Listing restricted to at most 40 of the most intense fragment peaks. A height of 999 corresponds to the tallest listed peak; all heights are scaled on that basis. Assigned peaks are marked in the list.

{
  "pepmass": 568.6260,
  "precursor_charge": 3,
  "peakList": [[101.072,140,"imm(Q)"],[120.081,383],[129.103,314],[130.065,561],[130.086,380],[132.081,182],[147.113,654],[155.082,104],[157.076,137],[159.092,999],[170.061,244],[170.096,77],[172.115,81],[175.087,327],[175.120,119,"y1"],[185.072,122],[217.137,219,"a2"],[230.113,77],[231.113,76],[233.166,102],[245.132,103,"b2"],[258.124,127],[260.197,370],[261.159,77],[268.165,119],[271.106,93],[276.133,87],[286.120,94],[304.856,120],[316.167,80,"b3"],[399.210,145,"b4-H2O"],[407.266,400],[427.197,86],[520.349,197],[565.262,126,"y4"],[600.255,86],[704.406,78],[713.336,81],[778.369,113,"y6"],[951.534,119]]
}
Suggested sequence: MLATIPGLENVQMMR [0.90]
Calculated monoisotopic mass: 1702.8569 Da; Share of listed intensity explained: 13%; Protein: tRNA uridine 5-carboxymethylaminomethyl modification enzyme MnmG (mnmG, P25812); Location: 324-338; Organism: Bacillus subtilis; Observed mass: 1702.856 Da

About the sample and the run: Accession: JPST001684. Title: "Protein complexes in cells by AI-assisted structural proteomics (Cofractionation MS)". Species sampled: Bacillus subtilis subsp. subtilis str. 168. Experimental condition: strain: 168. Proteolytic enzyme: trypsin. Note that the instrument was Q Exactive.